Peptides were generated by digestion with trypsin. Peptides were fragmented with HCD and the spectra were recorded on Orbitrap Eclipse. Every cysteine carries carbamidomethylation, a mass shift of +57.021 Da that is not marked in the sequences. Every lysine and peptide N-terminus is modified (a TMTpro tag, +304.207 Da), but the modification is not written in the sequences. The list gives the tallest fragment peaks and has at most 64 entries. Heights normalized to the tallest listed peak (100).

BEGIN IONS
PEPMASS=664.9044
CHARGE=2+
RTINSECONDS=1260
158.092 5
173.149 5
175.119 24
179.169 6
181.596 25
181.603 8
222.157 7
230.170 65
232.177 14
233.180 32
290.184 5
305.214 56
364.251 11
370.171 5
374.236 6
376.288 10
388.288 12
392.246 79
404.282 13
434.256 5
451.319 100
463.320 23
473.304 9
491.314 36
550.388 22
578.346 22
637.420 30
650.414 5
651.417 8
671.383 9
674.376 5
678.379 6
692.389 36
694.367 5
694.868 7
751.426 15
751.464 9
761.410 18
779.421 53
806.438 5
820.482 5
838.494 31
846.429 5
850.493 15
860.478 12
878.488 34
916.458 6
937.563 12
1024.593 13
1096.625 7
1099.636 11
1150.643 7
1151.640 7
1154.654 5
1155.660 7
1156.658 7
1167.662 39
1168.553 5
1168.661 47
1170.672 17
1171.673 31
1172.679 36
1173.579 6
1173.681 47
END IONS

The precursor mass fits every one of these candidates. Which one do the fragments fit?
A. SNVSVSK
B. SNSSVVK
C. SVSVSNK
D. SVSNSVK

D, i.e. SVSNSVK.

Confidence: 99%
Labelled peaks: 305.214 -> cleaved tag; 364.251 -> a1; 392.246 -> b1; 451.319 -> y1; 463.320 -> a2; 473.304 -> b2-H2O; 491.314 -> b2; 550.388 -> y2; 578.346 -> b3; 637.420 -> y3; 674.376 -> b4-H2O; 692.389 -> b4; 751.426 -> a5; 751.464 -> y4; 761.410 -> b5-H2O; 779.421 -> b5; 820.482 -> y5-H2O; 838.494 -> y5; 850.493 -> a6; 860.478 -> b6-H2O; 878.488 -> b6; 937.563 -> y6